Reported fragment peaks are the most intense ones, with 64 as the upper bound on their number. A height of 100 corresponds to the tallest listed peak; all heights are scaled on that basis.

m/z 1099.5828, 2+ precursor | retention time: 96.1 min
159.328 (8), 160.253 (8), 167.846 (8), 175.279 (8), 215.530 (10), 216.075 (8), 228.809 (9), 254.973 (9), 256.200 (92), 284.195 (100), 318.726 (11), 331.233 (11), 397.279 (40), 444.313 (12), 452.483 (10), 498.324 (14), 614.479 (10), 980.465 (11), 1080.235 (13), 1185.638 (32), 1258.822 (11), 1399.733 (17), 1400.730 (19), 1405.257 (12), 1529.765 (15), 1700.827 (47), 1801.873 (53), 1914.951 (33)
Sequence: [Carbamidomethyl]-IIITGDEDVDQDQALALAIK
Est. probability: 0.40
Could also be: nothing close
Peak identities:
331.233 y3+
444.313 y4+
1185.638 y11+
1399.733 y13+
1700.827 y16+
1801.873 y17+
1914.951 y18+
284.195 b2+
397.279 b3+
498.324 b4+
256.200 a2+
1400.730 y13+ M+1

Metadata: Derived from Homo sapiens. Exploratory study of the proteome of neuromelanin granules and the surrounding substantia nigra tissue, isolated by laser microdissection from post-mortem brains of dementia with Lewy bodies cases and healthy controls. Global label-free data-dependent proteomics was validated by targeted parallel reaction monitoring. The sample was digested using trypsin. Fragment spectra were generated by HCD and measured on Orbitrap Fusion Lumos.